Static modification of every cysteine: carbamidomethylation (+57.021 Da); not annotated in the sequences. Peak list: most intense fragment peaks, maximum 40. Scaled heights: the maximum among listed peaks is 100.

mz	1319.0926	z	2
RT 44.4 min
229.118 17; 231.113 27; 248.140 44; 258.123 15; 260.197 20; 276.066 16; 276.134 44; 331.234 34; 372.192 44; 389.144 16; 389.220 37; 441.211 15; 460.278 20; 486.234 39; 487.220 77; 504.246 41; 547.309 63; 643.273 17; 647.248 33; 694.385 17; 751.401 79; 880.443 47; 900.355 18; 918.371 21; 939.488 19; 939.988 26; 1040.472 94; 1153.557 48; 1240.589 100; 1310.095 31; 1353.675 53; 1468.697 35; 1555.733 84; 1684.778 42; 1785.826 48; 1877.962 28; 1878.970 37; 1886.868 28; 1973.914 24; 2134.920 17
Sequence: QFLDCSTTQ(deam)SDLSLCEGFSEALK
Match confidence: 99%
Mods: deamidation on Q9 | Precursor mass error: +3.2 ppm | Intensity explained: 83% | Cleavages seen: 19 of 22 | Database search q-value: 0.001 | Observed mass: 2636.171 Da | Residues the ladder does not order: Q1-F2, G17-F18, L22-K23
Labelled peaks: 229.118 int LD, 248.140 a2, 258.123 b2-H2O, 260.197 y2, 276.066 int DC, 276.134 b2, 331.234 y3, 372.192 b3-NH3, 389.220 b3, 460.278 y4, 486.234 b4-H2O, 487.220 b4-NH3, 504.246 b4, 547.309 y5, 647.248 b5-NH3, 751.401 y7, 880.443 y8, 1040.472 y9, 1153.557 y10, 1240.589 y11, 1310.095 precursor-H2O^2, 1353.675 y12, 1468.697 y13, 1555.733 y14, 1684.778 y15, 1785.826 y16, 1886.868 y17, 1973.914 y18

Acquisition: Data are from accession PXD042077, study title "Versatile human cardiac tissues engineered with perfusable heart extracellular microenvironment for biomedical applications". Sample from Sus scrofa domesticus. Conditions of this sample: material: decellularized heart extracellular matrix hydrogel. The digesting enzyme was trypsin. Run on Q Exactive HF, fragmented with HCD.